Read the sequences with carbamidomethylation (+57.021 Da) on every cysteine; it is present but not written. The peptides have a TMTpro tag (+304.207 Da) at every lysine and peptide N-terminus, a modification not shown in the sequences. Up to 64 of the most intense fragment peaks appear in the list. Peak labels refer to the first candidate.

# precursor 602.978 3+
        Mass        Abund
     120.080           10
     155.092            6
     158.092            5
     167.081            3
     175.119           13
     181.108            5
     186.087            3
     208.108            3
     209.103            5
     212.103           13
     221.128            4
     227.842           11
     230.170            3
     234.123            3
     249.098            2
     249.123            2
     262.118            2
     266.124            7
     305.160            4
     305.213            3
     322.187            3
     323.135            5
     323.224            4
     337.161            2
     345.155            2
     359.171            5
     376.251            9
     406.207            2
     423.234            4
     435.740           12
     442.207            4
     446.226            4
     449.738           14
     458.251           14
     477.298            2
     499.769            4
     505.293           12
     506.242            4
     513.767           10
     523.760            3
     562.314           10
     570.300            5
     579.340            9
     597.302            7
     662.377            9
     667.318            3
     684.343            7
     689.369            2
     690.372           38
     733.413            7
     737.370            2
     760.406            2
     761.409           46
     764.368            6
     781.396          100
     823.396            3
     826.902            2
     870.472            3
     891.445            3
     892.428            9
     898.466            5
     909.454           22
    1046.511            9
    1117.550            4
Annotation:
* 175.119 = y1 +R
* 322.187 = y2 +F
* 423.234 = y3 +T
* 570.300 = y4 +F
* 684.343 = y5 +N
* 781.396 = y6 +P
* 909.454 = y7 +Q
* 1046.511 = y8 +H
* 523.760 = y8 2+
* 1117.550 = y9 +A
* 376.251 = b1 +A
* 505.293 = b2 +E
* 562.314 = b3 +G
* 690.372 = b4 +Q
* 761.409 = b5 +A
* 898.466 = b6 +H
* 449.738 = b6 2+
* 513.767 = b7 2+ +Q
* 158.092 = y1-NH3
* 305.160 = y2-NH3
* 406.207 = y3-NH3
* 667.318 = y5-NH3
* 764.368 = y6-NH3
* 891.445 = y7-H2O
* 892.428 = y7-NH3
* 446.226 = y7-H2O 2+
* 477.298 = a2
* 662.377 = a4
* 733.413 = a5
* 870.472 = a6
* 597.302 = prec-NH3 3+
* 181.108 = int. AH-CO
* 186.087 = int. GQ
* 209.103 = int. AH
* 212.103 = int. PN
* 221.128 = int. FT-CO
* 234.123 = int. NF-CO
* 249.123 = int. FT
* 262.118 = int. NF
* 266.124 = int. HQ
* 337.161 = int. QAH
* 359.171 = int. PNF
* 120.080 = imm(F)
* 305.213 = tag ion
Putative peptide: AEGQAHQPNFTFR
Estimated confidence: 99%
PTMs: only the fixed ones
Chemical formula: C74[13C]7H120N22[15N]2O23
Calculated monoisotopic mass: 1805.9134 Da
Explained intensity: 82%
Protein: RISC-loading complex subunit TARBP2 (TARBP2, Q15633)
Protein positions: 53-65
Order not fixed by the main ion series: none

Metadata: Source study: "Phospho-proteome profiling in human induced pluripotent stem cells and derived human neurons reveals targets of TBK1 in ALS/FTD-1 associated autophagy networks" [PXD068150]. Biological source: Homo sapiens. The study identifies TBK1 phosphorylation targets linked to ALS/FTD by comparing isogenic induced pluripotent stem cell lines with different TBK1 genotypes, both as proliferating stem cells and as induced excitatory neurons. Samples were multiplexed with TMTpro 18-plex labels and analysed by phosphoproteomics normalised to protein abundance. Sample conditions: method: TMTpro 18-plex, Orbitrap HCD MS2. Enzyme used for proteolysis: trypsin. Fragmentation by HCD.